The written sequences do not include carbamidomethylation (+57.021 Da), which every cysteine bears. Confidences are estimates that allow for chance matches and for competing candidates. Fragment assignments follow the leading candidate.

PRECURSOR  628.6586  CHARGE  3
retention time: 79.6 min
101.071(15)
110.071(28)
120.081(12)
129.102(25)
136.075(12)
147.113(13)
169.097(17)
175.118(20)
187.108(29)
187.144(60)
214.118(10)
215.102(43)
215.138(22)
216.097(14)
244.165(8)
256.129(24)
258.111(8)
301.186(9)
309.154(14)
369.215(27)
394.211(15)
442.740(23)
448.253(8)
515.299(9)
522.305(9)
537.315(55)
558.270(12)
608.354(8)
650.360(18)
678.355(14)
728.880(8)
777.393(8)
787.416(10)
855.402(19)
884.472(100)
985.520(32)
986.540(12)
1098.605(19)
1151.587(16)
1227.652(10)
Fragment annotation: y1 (175.12), y4 (522.31), y5 (650.36), y6 (787.42), y6++ (394.21), y7 (884.47), y7++ (442.74), y8 (985.52), y9 (1098.61), y10 (1227.65), y12++ (678.36), y13++ (728.88), b2 (215.10), y14-NH3++ (777.39), a2 (187.11), LT-CO internal (187.14), VN internal (214.12), LT internal (215.14), NT internal (216.10), immonium Q (101.07), immonium H (110.07), immonium F (120.08)
Leading candidate: VDVNTGAELTPHQTFVR
Assignment confidence: very strong
Modifications: none
Theoretical neutral mass: 1882.9537 Da
Matched intensity: 64%
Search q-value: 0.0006
Protein's organism: Mus musculus
Cleavage: one end was not made by the enzyme
Order not fixed by the main ion series: V1-D2, V3-N4, G6-A7, T14-V16

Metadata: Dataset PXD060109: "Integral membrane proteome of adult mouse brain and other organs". The material is from Mus musculus. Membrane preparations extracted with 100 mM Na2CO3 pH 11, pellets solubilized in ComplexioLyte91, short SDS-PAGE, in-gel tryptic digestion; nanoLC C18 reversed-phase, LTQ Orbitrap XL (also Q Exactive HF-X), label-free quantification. Conditions of this sample: genotype: wild type; material: spleen; extract: integral membrane fraction (carbonate-extracted); time: adult. Digestion enzyme: trypsin.